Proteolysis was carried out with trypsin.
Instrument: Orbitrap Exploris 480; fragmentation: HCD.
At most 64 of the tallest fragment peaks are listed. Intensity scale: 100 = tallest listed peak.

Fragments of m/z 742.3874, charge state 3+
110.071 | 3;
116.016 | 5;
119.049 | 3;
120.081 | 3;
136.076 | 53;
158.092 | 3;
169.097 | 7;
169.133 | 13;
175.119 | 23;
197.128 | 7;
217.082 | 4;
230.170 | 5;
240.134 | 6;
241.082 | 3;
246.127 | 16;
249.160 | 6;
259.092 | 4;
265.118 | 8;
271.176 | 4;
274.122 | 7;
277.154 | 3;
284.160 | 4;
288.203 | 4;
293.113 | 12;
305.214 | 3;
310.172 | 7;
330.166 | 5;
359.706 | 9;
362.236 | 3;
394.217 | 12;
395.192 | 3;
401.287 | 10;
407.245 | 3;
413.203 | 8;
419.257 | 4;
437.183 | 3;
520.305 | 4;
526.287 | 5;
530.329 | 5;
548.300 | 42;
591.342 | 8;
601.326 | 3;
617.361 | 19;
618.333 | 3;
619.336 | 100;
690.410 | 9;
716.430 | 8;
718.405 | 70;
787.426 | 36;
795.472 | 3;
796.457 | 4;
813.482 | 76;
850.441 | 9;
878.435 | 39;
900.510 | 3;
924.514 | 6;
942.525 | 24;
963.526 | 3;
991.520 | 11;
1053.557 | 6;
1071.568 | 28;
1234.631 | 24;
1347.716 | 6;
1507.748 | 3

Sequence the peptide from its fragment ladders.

Precursor m/z 742.3874, charge 3+, neutral mass 2224.140 Da.

y ladder, read from the C-terminal end, beginning with water plus a proton (19.018):
y1 175.119: +156.101 = R
y2 288.203: +113.084 = L/I
y3 401.287: +113.084 = L/I
y4 530.329: +129.042 = E
y5 617.361: +87.032 = S
y6 716.430: +99.069 = V
y7 813.482: +97.052 = P
y8 942.525: +129.043 = E
y9 1071.568: +129.043 = E
y10 1234.631: +163.063 = Y
y11 1347.716: +113.085 = L/I
y12 1507.748: +160.032 = C(+57.02)
Whole peptide (MH+) minus the last y ion: 717.40 = a gap, not read here

b series, read from the N-terminus, beginning at a proton (1.007):
b1 362.236: +361.229 = G with the terminal +304.21
b2 419.257: +57.021 = G
b3 548.300: +129.043 = E
b4 619.336: +71.036 = A
b5 718.405: +99.069 = V
b6 878.435: +160.030 = C(+57.02)
b7 991.520: +113.085 = L/I

The matching peptide is [TMTpro]-GGEAVC[Carbamidomethyl]LYEEPVSELLR; 2224.137 Da is its calculated mass. The ladders do not distinguish L from I.

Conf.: firm
Interpreted peaks: {"y1 +R": 175.119, "y2 +L": 288.203, "y3 +L": 401.287, "y4 +E": 530.329, "y5 +S": 617.361, "y6 +V": 716.430, "y7 +P": 813.482, "y7++": 407.245, "y8 +E": 942.525, "y9 +E": 1071.568, "y10 +Y": 1234.631, "y11 +L": 1347.716, "y12 +C[Carbamidomethyl]": 1507.748, "b1 +[TMTpro]-G": 362.236, "b2 +G": 419.257, "b3 +E": 548.300, "b4 +A": 619.336, "b5 +V": 718.405, "b6 +C[Carbamidomethyl]": 878.435, "b7 +L": 991.520, "y1-NH3": 158.092, "y2-NH3": 271.176, "y7-H2O": 795.472, "y7-NH3": 796.457, "y8-H2O": 924.514, "y9-H2O": 1053.557, "b4-H2O": 601.326, "a3": 520.305, "a4": 591.342, "a5": 690.410, "a6": 850.441, "a7": 963.526, "PV-CO internal": 169.133, "PV internal": 197.128, "SE internal": 217.082, "EE-H2O internal": 241.082, "C[Carbamidomethyl]L-CO internal": 246.127, "LY-CO internal": 249.160, "EE internal": 259.092, "YE-CO internal": 265.118, "C[Carbamidomethyl]L internal": 274.122, "LY internal": 277.154, "PVS internal": 284.160, "YE internal": 293.113, "SEL internal": 330.166, "EPVS internal": 413.203, "C[Carbamidomethyl]LY internal": 437.183, "PVSEL internal": 526.287, "imm(Y)": 136.076, "intact tag": 305.214}